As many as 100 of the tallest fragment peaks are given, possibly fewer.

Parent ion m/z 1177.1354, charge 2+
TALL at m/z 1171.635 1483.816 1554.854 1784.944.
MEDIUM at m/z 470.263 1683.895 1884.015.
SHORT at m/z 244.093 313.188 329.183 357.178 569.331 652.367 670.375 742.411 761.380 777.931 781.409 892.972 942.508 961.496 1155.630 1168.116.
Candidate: [Carbamyl]-AELLVTEAPSKPITVTVEEQR
Confidence in the match: favoured
Could also be: none in contention
Identified fragments: b2+ = 244.093, PSK internal = 313.188, a3+ = 329.183, b3+ = 357.178, b4+ = 470.263, b5+ = 569.331, b6-H2O+ = 652.367, b6+ = 670.375, y13++ = 742.411, y6+ = 761.380, y14++ = 777.931, b7-H2O+ = 781.409, y16++ = 892.972, y17++ = 942.508, y8+ = 961.496, y10+ = 1171.635, y13+ = 1483.816, y14+ = 1554.854, y15+ = 1683.895, y16+ = 1784.944, y17+ = 1884.015

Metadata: Organism: Homo sapiens. Conditions of this sample: clinical group: ovarian cancer metastasis; extract: ECM enrichment, urea solubilization, trypsin digest. Digestion protease: trypsin. Mass spectrometer: Q Exactive.